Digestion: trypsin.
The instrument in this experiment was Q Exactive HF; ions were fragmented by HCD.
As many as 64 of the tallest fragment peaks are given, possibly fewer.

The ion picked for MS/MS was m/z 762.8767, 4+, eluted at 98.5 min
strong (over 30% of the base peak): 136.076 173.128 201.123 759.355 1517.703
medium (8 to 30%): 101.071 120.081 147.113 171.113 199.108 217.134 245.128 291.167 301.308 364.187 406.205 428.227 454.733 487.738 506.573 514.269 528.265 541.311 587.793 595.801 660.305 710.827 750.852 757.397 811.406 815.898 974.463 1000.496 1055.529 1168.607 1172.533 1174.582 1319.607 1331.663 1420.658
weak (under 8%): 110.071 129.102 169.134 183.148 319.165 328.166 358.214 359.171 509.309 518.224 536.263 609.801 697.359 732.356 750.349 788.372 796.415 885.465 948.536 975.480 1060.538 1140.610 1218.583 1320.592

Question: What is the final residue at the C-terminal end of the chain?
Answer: It is lysine (K).

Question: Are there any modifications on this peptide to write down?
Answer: Nope.

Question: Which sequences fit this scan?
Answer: SLYPDRVTQNPFIPTFGDDQCLLHGSK
Certainty: 0.99

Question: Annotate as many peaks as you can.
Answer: 101.071 immonium Q, 110.071 immonium H, 120.081 immonium F, 129.102 y1-H2O, 136.076 immonium Y, 147.113 y1, 171.113 internal PT-CO, 173.128 a2, 199.108 internal PT, 201.123 b2, 217.134 internal PF-CO, 245.128 internal PF, 291.167 y3, 358.214 internal PFI, 359.171 internal NPF, 364.187 b3, 428.227 y4, 506.573 y14 3+, 518.224 internal PTFGD, 541.311 y5, 587.793 b10 2+, 660.305 y12 2+, 697.359 internal PDRVTQ, 710.827 y13 2+, 732.356 b6, 750.349 y14-H2O 2+, 750.852 y14-NH3 2+, 757.397 y7, 759.355 y14 2+, 815.898 y15 2+, 885.465 y8, 1000.496 y9, 1060.538 b9, 1172.533 y11, 1174.582 b10, 1319.607 y12, 1420.658 y13, 1517.703 y14

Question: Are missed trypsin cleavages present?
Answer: Missed after R6; count 1.

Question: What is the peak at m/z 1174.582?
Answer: m/z 1174.582 is assigned as b10, that is, the first 10 residues (SLYPDRVTQN), charge 1+.

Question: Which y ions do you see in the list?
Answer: y1, y3, y4, y5, y7, y8, y9, y11, y12, y13, y14 and y15.